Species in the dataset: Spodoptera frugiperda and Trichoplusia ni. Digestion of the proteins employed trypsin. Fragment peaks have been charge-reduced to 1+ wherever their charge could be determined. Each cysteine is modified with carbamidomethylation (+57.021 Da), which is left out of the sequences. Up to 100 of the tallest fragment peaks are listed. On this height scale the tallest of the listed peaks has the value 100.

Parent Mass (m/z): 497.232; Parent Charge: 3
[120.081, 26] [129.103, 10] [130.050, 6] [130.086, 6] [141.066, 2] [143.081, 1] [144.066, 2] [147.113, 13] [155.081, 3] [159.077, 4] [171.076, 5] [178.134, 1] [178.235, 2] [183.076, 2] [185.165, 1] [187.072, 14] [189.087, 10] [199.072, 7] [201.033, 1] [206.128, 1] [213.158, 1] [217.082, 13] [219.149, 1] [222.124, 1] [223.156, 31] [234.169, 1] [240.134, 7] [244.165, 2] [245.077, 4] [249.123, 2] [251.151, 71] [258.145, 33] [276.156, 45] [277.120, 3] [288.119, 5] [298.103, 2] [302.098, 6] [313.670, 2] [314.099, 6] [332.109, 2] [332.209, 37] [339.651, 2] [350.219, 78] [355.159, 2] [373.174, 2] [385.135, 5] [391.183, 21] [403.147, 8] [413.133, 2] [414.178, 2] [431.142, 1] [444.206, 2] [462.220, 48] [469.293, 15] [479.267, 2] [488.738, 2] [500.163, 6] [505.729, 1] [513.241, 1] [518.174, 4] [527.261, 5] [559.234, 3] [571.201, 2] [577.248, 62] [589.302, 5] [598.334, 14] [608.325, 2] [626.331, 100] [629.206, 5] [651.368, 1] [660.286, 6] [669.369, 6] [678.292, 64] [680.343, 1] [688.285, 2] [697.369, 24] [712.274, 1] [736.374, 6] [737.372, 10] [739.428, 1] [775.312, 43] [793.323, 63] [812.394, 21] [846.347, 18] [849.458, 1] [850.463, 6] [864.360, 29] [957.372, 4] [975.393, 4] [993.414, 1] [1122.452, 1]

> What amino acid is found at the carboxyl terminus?
K, lysine.

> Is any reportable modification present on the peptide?
Negative.

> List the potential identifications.
HLVFEADTDADEK (99%)

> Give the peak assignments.
b5+ 626.331
b3+ 350.219
b2+ 251.151
y6+ 678.292
y7+ 793.323
y5+ 577.248
y4+ 462.220
y2+ 276.156
y7-H2O+ 775.312
b3-H2O+ 332.209
y2-H2O+ 258.145
a2+ 223.156
y8+ 864.360
F immonium 120.081
b6+ 697.369
b7+ 812.394
y3+ 391.183
y8-H2O+ 846.347
int. AD 187.072
a5+ 598.334
y1+ 147.113
int. DT 217.082
y1-H2O+ 129.103
int. DT-CO 189.087
int. ADTD 403.147
int. DT-H2O 199.072
int. DAD 302.098
y1-NH3+ 130.086
a6+ 669.369
int. DTD-H2O 314.099
y6-H2O+ 660.286
int. ADT 288.119
int. DE 245.077
int. AD-CO 159.077
y9-H2O+ 975.393
int. FE 277.120
y5-H2O+ 559.234
y6++ 339.651
b5-H2O+ 608.325
b5++ 313.670
y3-H2O+ 373.174
int. FE-CO 249.123
y4-H2O+ 444.206
int. DTD 332.109
y10-H2O+ 1122.452
int. LV-CO 185.165
int. LV 213.158
int. DADE 431.142
b9-H2O++ 505.729